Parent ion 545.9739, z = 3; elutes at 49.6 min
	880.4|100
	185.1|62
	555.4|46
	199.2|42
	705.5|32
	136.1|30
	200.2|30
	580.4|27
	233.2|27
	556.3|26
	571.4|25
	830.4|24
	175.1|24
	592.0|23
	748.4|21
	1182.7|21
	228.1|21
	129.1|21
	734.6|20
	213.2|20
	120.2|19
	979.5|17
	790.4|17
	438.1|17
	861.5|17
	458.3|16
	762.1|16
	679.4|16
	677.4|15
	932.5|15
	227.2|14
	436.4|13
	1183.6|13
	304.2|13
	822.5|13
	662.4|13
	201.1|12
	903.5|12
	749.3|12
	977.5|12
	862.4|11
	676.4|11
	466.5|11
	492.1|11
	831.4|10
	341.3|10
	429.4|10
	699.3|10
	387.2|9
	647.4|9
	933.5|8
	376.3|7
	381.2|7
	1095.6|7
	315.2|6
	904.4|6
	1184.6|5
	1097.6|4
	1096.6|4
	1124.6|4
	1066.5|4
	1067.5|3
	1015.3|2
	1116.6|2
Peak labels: 175.1 -> y1 +R, 677.4 -> y6, 748.4 -> y7 +A, 861.5 -> y8 +L, 932.5 -> y9 +A, 1095.6 -> y10 +Y, 1182.7 -> y11 +S, 592.0 -> y11++, 705.5 -> y13++ +NI, 762.1 -> y14++ +I, 227.2 -> b2 +II, 341.3 -> b3 +N, 199.2 -> a2, 676.4 -> a6, 136.1 -> imm Y, 749.3 -> y7 13C, 862.4 -> y8 13C, 933.5 -> y9 13C, 1096.6 -> y10 13C, 1183.6 -> y11 13C
Proposed peptides:
#1 IINISYALASEASKR (confidence 99%)
Modifications: none
Share of listed intensity explained: 31%
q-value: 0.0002
Precursor neutral mass: 1634.900 Da
Order not shown by the fragments: S10-K14

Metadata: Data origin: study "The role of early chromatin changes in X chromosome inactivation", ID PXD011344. Taxonomy: Mus musculus. Recorded for this sample: strain: TX1072 female embryonic stem cell line or derived clone; material: embryonic stem cell nuclear extract; extract: anti-FLAG immunoprecipitation, on-bead digest. Cleaved with trypsin. Measured on Orbitrap Fusion (HCD). MS2 resolution: low (0.5 m/z tolerance).